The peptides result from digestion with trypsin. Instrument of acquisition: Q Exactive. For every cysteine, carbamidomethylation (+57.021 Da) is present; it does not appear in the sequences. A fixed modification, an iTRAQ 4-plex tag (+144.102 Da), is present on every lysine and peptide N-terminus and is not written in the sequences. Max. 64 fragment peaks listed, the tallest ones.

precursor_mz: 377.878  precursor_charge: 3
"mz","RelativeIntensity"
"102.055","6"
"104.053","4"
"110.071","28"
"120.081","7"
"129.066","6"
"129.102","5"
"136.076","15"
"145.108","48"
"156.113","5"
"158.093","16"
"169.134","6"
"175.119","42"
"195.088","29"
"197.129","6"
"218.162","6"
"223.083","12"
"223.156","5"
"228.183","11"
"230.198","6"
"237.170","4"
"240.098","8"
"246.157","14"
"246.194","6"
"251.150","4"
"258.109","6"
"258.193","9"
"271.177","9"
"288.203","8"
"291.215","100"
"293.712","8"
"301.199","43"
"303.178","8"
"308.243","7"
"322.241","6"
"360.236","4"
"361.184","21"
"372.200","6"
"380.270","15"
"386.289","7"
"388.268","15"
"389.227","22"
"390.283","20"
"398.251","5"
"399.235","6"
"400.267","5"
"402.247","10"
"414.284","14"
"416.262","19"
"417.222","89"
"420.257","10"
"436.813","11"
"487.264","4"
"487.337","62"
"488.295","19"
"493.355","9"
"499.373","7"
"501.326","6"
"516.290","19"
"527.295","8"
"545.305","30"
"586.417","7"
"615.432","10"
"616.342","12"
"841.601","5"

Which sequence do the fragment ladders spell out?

The precursor ion (m/z 377.878, charge 3+) has a neutral mass of 1130.612 Da.

Take water plus a proton (19.018) as the start and read the y series from the C-terminus:
y1 175.119: +156.101 = R
y2 288.203: +113.084 = L/I
y3 416.262: +128.059 = Q
y4 545.305: +129.043 = E
y5 616.342: +71.037 = A
MH+ minus the last y ion: 515.28 = a stretch of undetermined residues

b ladder as read from the N-terminus, with a proton (1.007) as the base:
b1 246.157: +245.150 = T with the terminal +144.10
b2 303.178: +57.021 = G
b3 417.222: +114.044 = N
b4 516.290: +99.068 = V

The matched peptide is TGNVAEQLR, calculated mass 1130.617 Da. Note that the steps do not separate L from I.

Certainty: 99%
Peak labels:
y1 +R	175.119
y2 +L	288.203
y3 +Q	416.262
y4 +E	545.305
y5 +A	616.342
b1 +T	246.157
b2 +G	303.178
b3 +N	417.222
b4 +V	516.290
y1-NH3	158.093
y2-NH3	271.177
y3-H2O	398.251
y3-NH3	399.235
y4-H2O	527.295
a1	218.162
a3	389.227
a4	488.295
parent-NH3+++	372.200
immonium E	102.055
tag ion	145.108